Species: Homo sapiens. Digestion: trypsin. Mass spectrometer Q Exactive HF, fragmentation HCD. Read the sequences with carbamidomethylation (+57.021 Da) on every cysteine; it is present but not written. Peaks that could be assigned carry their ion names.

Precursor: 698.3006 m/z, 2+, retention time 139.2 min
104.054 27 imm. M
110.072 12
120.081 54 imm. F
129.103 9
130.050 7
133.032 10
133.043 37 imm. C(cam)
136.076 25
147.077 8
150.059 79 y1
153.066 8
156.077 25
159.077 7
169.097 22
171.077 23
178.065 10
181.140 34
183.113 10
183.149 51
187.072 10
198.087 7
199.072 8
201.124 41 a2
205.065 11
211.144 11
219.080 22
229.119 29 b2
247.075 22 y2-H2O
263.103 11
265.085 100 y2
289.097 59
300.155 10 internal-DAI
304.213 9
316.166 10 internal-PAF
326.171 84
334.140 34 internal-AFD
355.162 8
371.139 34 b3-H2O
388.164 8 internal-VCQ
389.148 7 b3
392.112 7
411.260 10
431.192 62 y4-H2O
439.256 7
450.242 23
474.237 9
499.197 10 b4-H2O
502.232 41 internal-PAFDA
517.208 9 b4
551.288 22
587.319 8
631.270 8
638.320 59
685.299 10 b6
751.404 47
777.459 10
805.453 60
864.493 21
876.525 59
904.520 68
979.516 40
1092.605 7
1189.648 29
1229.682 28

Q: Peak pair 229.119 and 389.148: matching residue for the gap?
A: The difference is 160.029, which corresponds to cysteine (C) with carbamidomethylation, residue mass 160.031.

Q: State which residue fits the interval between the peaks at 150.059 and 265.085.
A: For a gap of 115.026, the match is aspartate (D), with residue mass 115.027.

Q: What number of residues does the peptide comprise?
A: Peptide length = 12 residues.

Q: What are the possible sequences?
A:
1) EVCQPAFDAIDM - 99%

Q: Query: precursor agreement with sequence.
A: Using the theoretical m/z of 698.2996, one obtains an error of +1.4 ppm.

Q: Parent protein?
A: Carboxypeptidase Z (CPZ, Q66K79), residues 127 to 138.

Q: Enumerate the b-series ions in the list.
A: b2, b3, b4 and b6.

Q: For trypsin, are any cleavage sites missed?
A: None were missed.